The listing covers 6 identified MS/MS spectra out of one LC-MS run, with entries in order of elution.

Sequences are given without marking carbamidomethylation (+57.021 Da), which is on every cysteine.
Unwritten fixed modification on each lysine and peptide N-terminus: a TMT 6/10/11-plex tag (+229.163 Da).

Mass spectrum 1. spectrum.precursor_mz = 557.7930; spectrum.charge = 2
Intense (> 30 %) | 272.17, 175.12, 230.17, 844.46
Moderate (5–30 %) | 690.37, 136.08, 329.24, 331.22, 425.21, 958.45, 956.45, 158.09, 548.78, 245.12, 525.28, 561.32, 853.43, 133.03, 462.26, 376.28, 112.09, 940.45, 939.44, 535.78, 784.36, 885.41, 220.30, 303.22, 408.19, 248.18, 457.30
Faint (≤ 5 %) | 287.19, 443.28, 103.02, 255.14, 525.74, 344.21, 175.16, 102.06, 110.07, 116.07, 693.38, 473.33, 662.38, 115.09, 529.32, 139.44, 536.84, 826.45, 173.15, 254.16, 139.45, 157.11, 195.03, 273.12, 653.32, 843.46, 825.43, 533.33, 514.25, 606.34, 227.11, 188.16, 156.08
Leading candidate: TMVEYSR [very high]
Identified fragments:
m/z 175.12: y1
m/z 230.17: intact tag
m/z 690.37: b4
m/z 136.08: imm Y
m/z 331.22: b1
m/z 425.21: y3
m/z 158.09: y1-NH3
m/z 548.78: prec-H2O 2+
m/z 245.12: y2-NH3
m/z 561.32: b3
m/z 853.43: b5
m/z 462.26: b2
m/z 112.09: imm R-NH3
m/z 784.36: y6
m/z 303.22: a1
m/z 408.19: y3-NH3
m/z 102.06: imm E
m/z 662.38: a4
m/z 157.11: y1-H2O
m/z 653.32: y5
m/z 825.43: a5
m/z 533.33: a3

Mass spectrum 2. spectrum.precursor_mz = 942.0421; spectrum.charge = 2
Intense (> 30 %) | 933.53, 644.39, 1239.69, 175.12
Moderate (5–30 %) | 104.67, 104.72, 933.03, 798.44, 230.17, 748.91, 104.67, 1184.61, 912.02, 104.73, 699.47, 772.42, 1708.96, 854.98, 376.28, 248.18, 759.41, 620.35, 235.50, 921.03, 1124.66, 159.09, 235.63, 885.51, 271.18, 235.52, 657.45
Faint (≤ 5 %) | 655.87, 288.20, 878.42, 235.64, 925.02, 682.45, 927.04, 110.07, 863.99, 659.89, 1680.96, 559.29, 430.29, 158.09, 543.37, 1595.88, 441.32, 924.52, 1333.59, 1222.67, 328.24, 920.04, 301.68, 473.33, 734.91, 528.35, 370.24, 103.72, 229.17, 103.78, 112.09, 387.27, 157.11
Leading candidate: SLLRPQAEDAWVLR [very high]
Identified fragments:
m/z 933.53: prec-NH3 2+
m/z 644.39: y5
m/z 1239.69: b9
m/z 175.12: y1
m/z 933.03: prec-H2O 2+
m/z 798.44: b12 2+
m/z 230.17: intact tag
m/z 748.91: b11 2+
m/z 1184.61: y10
m/z 699.47: b4
m/z 1708.96: b13
m/z 854.98: b13 2+
m/z 759.41: y6
m/z 620.35: b9 2+
m/z 1124.66: b8
m/z 159.09: imm W
m/z 271.18: y2-NH3
m/z 655.87: b10 2+
m/z 288.20: y2
m/z 682.45: b4-NH3
m/z 1680.96: a13
m/z 430.29: b2
m/z 158.09: y1-NH3
m/z 543.37: b3
m/z 1595.88: b12
m/z 1222.67: b9-NH3
m/z 370.24: y3-NH3
m/z 112.09: imm R-NH3
m/z 387.27: y3
m/z 157.11: y1-H2O

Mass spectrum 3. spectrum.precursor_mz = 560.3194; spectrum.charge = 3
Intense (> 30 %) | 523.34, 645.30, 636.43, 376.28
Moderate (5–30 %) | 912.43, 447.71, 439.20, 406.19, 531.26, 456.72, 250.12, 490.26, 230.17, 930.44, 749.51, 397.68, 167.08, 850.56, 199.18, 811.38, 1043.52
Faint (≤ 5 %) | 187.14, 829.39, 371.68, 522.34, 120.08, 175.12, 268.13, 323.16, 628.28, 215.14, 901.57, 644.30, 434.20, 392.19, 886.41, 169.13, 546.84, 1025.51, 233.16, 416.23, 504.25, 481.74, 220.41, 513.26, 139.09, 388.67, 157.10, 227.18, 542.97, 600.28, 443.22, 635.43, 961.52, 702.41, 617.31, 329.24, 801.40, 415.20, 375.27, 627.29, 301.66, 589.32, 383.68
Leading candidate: GEDNPSTLIFK [very high]
Identified fragments:
m/z 523.34: y2
m/z 645.30: b4
m/z 636.43: y3
m/z 376.28: y1
m/z 912.43: b7-H2O
m/z 531.26: b3
m/z 230.17: intact tag
m/z 930.44: b7
m/z 749.51: y4
m/z 850.56: y5
m/z 199.18: int. LI-CO
m/z 811.38: b6-H2O
m/z 1043.52: b8
m/z 187.14: int. TL-CO
m/z 829.39: b6
m/z 120.08: imm F
m/z 628.28: b4-NH3
m/z 215.14: int. TL
m/z 1025.51: b8-H2O
m/z 416.23: b2
m/z 227.18: int. LI
m/z 617.31: a4
m/z 801.40: a6
m/z 627.29: b4-H2O

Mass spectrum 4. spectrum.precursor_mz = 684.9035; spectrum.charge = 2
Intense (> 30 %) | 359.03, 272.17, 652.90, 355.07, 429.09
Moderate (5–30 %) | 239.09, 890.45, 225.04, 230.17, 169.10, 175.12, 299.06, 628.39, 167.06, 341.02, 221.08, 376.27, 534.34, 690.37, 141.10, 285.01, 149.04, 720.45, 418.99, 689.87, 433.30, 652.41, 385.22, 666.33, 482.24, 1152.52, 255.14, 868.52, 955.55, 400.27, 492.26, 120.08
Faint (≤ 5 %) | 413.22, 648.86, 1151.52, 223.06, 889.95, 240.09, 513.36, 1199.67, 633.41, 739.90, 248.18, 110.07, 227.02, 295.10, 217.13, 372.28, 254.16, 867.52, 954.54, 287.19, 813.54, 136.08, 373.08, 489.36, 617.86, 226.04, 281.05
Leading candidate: FDGLAM[Oxidation]LK [high]
Identified fragments:
m/z 652.90: prec-CH4SO 2+
m/z 230.17: intact tag
m/z 376.27: y1
m/z 492.26: b2
m/z 120.08: imm F
m/z 813.54: y6-CH4SO
m/z 489.36: y2

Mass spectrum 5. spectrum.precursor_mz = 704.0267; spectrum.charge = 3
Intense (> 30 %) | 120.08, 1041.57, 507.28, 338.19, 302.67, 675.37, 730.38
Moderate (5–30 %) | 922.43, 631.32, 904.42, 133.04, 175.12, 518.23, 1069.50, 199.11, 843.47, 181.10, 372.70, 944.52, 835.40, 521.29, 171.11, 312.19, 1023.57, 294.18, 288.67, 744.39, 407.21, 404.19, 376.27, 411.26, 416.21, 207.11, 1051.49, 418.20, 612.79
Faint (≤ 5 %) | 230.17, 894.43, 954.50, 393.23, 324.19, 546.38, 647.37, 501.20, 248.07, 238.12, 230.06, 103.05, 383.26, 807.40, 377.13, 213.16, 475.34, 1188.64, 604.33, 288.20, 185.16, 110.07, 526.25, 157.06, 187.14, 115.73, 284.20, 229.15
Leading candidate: YNPACSFPTIVLNGGDR [very high]
Identified fragments:
m/z 120.08: imm F
m/z 1041.57: y10
m/z 507.28: b2
m/z 675.37: b4
m/z 730.38: y7
m/z 922.43: b6
m/z 631.32: y6
m/z 904.42: b6-H2O
m/z 133.04: imm C(cam)
m/z 175.12: y1
m/z 518.23: y5
m/z 1069.50: b7
m/z 199.11: int. PT
m/z 843.47: y8
m/z 181.10: int. PT-H2O
m/z 944.52: y9
m/z 835.40: b5
m/z 521.29: y10 2+
m/z 171.11: int. PT-CO
m/z 312.19: int. PTI
m/z 1023.57: y10-H2O
m/z 294.18: int. PTI-H2O
m/z 404.19: y4
m/z 411.26: int. PTIV
m/z 1051.49: b7-H2O
m/z 230.17: intact tag
m/z 894.43: a6
m/z 393.23: b1
m/z 647.37: a4
m/z 501.20: y5-NH3
m/z 248.07: int. CS
m/z 230.06: int. CS-H2O
m/z 807.40: a5
m/z 213.16: int. IV
m/z 1188.64: y11
m/z 604.33: b3
m/z 185.16: int. IV-CO

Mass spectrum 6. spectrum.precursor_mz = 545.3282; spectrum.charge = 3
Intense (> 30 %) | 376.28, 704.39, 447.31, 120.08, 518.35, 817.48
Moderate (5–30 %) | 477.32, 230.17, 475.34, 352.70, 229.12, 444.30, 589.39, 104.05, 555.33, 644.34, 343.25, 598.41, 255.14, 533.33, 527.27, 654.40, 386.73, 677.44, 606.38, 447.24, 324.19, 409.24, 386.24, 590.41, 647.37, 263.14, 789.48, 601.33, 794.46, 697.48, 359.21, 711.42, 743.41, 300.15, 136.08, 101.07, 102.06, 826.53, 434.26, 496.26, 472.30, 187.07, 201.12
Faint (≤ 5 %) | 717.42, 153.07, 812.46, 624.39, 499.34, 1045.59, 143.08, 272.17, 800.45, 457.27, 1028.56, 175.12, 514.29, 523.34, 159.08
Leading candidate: GFVNGILDAAAK [very high]
Identified fragments:
m/z 376.28: y1
m/z 704.39: b5
m/z 447.31: y2
m/z 120.08: imm F
m/z 518.35: y3
m/z 817.48: b6
m/z 230.17: intact tag
m/z 229.12: int. LD
m/z 589.39: y4
m/z 533.33: b3
m/z 647.37: b4
m/z 789.48: a6
m/z 300.15: int. LDA
m/z 434.26: b2
m/z 187.07: int. DA
m/z 201.12: int. LD-CO
m/z 1045.59: b8
m/z 143.08: int. AA
m/z 800.45: b6-NH3
m/z 1028.56: b8-NH3
m/z 159.08: int. DA-CO

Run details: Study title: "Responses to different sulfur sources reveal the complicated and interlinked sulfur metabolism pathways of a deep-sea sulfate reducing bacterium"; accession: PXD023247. Taxon: Oceanidesulfovibrio marinus. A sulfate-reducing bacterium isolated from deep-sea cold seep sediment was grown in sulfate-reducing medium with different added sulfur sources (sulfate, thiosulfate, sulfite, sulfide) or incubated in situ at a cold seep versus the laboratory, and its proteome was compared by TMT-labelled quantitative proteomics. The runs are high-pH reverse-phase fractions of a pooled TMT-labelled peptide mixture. The sample: run type: fraction series; strain: CS1; material: cells. Peptides were produced with trypsin as the protease. The mass spectrometer used was Q Exactive Plus, with HCD as the fragmentation method.